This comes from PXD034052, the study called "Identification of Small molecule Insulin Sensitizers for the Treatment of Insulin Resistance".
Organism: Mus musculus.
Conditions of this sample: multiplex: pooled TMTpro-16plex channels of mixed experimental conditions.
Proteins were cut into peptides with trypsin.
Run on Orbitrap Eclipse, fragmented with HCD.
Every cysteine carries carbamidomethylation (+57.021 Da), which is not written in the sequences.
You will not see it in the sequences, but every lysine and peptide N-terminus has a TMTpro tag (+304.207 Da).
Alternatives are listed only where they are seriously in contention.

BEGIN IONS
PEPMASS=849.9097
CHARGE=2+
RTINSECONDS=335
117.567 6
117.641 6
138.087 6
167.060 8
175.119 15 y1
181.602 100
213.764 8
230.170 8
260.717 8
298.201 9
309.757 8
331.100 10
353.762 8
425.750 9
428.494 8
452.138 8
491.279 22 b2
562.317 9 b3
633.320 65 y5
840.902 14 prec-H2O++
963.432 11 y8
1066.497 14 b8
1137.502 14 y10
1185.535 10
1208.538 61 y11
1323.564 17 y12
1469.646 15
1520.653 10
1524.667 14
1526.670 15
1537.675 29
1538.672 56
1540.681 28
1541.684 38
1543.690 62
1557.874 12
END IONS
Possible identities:
1. ADASSSQDSELER (confidence 99%)
Modifications: only the fixed ones
Elemental formula: C61[13C]7H112N18[15N]2O30
Monoisotopic mass: 1697.8029 Da
Precursor error: +1.2 ppm
Cleavages seen: 6 of 12
Precursor neutral mass: 1697.805 Da
Residues whose order the peaks leave open: S6-D8, S9-E12